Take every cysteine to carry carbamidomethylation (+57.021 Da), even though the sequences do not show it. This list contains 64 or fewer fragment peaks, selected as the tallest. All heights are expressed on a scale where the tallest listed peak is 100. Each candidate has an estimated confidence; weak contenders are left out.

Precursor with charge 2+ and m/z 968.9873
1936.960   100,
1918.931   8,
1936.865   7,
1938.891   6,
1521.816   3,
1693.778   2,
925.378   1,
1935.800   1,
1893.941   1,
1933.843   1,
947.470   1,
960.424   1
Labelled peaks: 1521.816: y14, 925.378: b7, 1693.778: b15, 1936.960: precursor
Proposed sequence: NWDHKEDAANALNLTPK 60%

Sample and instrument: The sample was taken from Chryseobacterium nematophagum. Sample details: material: culture supernatant (secreted proteins); time: overnight culture; extract: TCA precipitation. The proteins were cleaved with trypsin. Acquisition was done on timsTOF HT.